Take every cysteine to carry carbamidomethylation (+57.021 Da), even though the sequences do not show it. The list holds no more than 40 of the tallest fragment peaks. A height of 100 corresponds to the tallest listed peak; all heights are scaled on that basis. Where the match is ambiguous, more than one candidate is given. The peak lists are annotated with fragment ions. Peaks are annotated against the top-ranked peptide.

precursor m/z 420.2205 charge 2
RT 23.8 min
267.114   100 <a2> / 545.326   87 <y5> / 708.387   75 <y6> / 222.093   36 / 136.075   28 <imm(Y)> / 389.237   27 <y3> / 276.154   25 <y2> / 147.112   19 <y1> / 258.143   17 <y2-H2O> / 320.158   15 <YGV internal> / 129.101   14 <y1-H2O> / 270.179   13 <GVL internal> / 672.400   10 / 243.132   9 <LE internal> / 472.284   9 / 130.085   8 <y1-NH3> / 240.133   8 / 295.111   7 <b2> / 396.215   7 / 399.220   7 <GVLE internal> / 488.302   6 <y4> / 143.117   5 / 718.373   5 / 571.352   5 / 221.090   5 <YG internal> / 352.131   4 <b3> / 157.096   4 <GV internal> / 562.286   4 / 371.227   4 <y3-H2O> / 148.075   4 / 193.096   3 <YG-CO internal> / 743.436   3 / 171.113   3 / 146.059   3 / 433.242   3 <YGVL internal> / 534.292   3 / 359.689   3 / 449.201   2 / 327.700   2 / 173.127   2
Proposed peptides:
- MYGVLEK (secure)
PTMs: none | Monoisotopic mass: 838.4259 Da | Error: +0.7 ppm | Intensity explained: 81% | Order not fixed by the main ion series: none

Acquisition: Proteins were digested with trypsin. The fragmentation method was HCD, and the measurements were made on Orbitrap Exploris 480.